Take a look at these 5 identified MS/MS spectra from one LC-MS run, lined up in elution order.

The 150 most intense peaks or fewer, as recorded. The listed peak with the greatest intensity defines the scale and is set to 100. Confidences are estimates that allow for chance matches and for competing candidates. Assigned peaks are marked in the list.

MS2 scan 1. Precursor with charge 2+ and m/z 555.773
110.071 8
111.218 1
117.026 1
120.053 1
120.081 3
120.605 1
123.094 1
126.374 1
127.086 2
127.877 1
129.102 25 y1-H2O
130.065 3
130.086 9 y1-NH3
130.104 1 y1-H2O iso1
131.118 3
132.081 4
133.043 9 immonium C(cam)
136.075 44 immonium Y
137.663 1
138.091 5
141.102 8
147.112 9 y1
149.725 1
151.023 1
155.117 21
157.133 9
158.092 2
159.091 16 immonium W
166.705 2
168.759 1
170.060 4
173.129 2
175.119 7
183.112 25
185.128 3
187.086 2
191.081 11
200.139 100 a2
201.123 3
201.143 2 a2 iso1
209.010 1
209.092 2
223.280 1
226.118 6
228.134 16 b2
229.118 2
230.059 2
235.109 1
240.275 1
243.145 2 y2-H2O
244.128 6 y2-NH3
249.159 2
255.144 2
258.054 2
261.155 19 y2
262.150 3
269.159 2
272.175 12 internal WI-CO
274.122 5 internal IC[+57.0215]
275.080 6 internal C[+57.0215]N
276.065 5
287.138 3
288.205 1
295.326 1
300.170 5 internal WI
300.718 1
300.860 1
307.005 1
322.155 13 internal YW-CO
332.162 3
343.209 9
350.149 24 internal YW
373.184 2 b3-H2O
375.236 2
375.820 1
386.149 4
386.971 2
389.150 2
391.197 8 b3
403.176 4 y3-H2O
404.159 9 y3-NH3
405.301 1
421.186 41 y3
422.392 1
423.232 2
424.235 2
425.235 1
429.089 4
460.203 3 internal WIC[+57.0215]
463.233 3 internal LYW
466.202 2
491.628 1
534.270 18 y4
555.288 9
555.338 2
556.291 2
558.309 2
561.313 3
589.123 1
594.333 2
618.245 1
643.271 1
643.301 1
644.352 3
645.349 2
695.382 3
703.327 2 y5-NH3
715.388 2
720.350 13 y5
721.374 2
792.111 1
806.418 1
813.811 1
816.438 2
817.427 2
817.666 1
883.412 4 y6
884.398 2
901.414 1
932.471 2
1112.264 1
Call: NLYWIC[+57.0215]NK, 99%
Theoretical neutral mass: 1109.5328 Da; Organism: Homo sapiens; Residues the ladder does not order: N1-L2

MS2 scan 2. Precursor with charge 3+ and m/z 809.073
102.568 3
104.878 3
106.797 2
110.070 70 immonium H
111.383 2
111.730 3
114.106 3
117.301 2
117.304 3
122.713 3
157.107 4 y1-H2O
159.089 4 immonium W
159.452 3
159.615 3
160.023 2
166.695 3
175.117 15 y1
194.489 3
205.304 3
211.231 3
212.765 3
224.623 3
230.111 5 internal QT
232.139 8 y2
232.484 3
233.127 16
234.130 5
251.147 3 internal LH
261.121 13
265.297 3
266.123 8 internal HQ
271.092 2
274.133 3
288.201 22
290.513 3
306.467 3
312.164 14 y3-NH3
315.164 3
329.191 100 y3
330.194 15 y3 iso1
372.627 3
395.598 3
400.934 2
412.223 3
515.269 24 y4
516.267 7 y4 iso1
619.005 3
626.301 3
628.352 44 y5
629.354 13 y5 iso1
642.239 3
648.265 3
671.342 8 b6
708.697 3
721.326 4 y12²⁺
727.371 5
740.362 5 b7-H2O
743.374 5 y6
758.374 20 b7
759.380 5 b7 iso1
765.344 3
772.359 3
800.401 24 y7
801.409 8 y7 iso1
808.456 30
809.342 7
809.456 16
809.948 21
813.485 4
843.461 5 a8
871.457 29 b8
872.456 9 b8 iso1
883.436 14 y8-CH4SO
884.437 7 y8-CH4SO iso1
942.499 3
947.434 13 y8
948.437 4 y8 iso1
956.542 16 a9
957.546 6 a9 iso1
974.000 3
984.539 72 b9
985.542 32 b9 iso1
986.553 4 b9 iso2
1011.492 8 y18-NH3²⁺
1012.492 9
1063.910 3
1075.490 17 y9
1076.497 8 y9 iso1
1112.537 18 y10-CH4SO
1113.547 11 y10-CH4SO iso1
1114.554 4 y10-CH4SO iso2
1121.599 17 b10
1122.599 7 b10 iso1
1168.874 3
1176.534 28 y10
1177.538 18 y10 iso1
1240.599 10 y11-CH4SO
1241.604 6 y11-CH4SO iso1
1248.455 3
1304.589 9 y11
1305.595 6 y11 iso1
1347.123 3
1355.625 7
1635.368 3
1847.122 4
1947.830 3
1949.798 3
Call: RETVGQSLLHQTQM[+15.9949]GDIWPGR, 99%
Theoretical neutral mass: 2424.1968 Da; Organism: Homo sapiens; Residues the ladder does not order: R1-Q6

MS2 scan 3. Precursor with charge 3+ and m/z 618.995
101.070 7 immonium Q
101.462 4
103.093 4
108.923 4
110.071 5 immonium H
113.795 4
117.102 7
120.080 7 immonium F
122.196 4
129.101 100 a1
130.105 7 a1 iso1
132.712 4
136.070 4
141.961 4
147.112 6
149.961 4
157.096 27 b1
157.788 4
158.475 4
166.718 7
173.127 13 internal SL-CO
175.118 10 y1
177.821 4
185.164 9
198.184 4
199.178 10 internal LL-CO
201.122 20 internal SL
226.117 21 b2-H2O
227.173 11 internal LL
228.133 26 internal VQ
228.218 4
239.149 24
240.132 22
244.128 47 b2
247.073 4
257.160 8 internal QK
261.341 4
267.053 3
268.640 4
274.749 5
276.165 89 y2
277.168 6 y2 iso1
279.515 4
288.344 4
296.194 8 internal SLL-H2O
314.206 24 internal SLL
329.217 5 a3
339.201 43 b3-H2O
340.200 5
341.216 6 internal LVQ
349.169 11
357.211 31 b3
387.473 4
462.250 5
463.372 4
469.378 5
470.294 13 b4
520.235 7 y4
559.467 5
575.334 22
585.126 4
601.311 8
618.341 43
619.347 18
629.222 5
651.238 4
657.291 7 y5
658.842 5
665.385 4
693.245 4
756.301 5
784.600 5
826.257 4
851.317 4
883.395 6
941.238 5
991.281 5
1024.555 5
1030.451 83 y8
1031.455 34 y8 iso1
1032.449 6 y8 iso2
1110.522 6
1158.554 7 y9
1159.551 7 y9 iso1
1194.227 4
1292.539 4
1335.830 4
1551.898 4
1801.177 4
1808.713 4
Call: [+43.0058]-LSLLVQKPEFHEDTR, 99%
Theoretical neutral mass: 1853.9636 Da; Organism: Homo sapiens; Residues the ladder does not order: V5-Q6, P8-F10, E12-D13

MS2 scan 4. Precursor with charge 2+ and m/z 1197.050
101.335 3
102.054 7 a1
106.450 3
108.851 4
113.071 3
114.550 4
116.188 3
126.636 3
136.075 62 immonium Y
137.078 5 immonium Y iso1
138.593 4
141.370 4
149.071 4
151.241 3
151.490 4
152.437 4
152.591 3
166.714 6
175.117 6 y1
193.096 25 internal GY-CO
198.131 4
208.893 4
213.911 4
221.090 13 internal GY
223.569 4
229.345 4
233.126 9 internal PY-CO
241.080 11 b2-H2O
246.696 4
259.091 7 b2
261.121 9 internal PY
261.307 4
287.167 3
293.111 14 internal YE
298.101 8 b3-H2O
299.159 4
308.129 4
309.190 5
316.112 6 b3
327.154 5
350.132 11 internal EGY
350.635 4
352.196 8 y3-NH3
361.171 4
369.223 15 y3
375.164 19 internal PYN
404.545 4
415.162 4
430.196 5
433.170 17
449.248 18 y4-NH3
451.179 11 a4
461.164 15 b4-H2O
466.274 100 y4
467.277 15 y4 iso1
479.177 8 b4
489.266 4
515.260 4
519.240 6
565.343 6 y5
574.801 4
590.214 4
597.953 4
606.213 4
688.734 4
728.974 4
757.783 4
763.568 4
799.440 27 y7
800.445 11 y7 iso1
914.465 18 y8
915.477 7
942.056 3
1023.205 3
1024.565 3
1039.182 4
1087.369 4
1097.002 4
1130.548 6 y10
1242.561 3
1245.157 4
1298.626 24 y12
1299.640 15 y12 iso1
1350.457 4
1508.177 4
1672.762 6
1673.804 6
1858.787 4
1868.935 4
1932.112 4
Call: EEGYELPYNPATDDYAVPPPR, 99%
Theoretical neutral mass: 2392.0859 Da; Organism: Homo sapiens; Residues the ladder does not order: E5-N9, P10-A11, T12-D13, Y15-A16

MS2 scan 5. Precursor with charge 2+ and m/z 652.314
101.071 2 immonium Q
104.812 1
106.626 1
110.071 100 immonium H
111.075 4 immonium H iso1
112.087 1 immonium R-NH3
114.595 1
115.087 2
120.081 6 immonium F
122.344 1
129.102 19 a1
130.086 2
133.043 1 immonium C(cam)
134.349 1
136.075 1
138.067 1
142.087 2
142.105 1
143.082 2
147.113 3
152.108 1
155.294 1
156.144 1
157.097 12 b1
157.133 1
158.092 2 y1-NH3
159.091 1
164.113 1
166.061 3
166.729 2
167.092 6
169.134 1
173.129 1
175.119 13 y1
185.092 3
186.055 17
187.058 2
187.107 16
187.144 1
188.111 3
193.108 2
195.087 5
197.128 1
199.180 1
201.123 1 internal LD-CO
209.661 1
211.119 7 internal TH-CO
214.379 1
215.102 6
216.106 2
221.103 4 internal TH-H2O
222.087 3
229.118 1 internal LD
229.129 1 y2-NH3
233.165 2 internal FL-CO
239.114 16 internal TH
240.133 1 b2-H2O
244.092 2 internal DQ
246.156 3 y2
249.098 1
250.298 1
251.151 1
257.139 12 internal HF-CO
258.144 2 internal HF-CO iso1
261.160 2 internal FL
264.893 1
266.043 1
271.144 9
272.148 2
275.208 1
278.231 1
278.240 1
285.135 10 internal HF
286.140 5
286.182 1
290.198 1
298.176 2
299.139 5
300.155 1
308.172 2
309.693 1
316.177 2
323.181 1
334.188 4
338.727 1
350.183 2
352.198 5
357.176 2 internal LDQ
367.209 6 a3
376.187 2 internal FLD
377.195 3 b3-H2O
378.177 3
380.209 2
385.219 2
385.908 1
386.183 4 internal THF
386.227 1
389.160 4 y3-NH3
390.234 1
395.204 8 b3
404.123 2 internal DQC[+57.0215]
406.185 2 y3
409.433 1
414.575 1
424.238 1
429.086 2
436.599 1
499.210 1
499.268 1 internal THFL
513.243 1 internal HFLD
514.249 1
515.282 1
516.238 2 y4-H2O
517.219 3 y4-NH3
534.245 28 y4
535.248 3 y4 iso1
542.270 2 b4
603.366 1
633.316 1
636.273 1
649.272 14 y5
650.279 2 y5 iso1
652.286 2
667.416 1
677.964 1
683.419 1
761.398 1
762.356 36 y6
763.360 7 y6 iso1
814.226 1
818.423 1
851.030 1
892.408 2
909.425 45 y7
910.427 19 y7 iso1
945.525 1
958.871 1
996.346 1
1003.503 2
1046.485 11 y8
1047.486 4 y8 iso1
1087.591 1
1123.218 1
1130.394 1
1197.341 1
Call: [+43.0058]-LTHFLDQC[+57.0215]AR, 99%
Theoretical neutral mass: 1302.6139 Da; Organism: Homo sapiens; Residues the ladder does not order: none

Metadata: Species sampled: Homo sapiens. Sample details: clinical group: histologically normal; time: adult; material: platelets; extract: basic reversed-phase peptide fractionation; method: basic reversed-phase fractionation, LTQ Orbitrap Velos; fraction: 18. Proteolytic enzyme: trypsin. Fragmentation was done with HCD.